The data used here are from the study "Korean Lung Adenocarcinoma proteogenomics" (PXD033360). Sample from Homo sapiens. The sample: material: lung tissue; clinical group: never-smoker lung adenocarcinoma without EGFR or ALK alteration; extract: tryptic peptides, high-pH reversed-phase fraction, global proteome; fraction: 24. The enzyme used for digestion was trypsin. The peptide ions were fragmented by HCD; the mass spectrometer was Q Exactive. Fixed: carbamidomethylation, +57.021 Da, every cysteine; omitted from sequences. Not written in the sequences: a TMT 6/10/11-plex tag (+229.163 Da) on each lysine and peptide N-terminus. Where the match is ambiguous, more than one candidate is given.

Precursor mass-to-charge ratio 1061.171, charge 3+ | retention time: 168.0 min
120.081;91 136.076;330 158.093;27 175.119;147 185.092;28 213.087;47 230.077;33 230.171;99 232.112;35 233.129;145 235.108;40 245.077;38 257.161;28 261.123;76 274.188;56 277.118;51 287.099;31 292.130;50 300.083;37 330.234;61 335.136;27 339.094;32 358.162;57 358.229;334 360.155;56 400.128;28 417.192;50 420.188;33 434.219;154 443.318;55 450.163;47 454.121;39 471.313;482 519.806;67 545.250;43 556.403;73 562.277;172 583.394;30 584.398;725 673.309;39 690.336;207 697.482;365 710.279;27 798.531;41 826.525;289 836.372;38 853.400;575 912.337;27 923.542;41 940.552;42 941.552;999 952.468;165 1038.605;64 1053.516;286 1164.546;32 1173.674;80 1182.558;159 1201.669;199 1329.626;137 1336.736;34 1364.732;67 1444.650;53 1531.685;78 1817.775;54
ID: QLIIEDPYYGNDSDFETVYQQCVR, very high
Modifications: only the fixed ones
Matched intensity: 95%
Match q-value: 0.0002
Source protein: Low molecular weight phosphotyrosine protein phosphatase (ACP1, P24666)
Species: Homo sapiens
Neutral mass: 3180.491 Da
Order taken from the database: G10-D12
Assignments: y1 at 175.119; y2 at 274.188; y3 at 434.219; y4 at 562.277; y5 at 690.336; y6 at 853.400; y7 at 952.468; y8 at 1053.516; y9 at 1182.558; y10 at 1329.626; y11 at 1444.650; y12 at 1531.685; y15 at 1817.775; b1 at 358.229; b2 at 471.313; b3 at 584.398; b4 at 697.482; b5 at 826.525; b6 at 941.552; b7 at 1038.605; b8 at 1201.669; b9 at 1364.732; y1-NH3 at 158.093; y2-NH3 at 257.161; y3-NH3 at 417.192; y4-NH3 at 545.250; y5-NH3 at 673.309; y6-NH3 at 836.372; y9-H2O at 1164.546; b6-H2O at 923.542; a1 at 330.234; a2 at 443.318; a3 at 556.403; a5 at 798.531; a8 at 1173.674; a9 at 1336.736; int DP-CO at 185.092; int DP at 213.087; int ND at 230.077; int PY-CO at 233.129; int ED at 245.077; int PY at 261.123; int FE at 277.118; int GND at 287.099; int YQ at 292.130; int YGN at 335.136; int IED at 358.162; int YQQ at 420.188; int YGND at 450.163; int PYYGND at 710.279; Imm-F at 120.081; Imm-Y at 136.076; tag ion at 230.171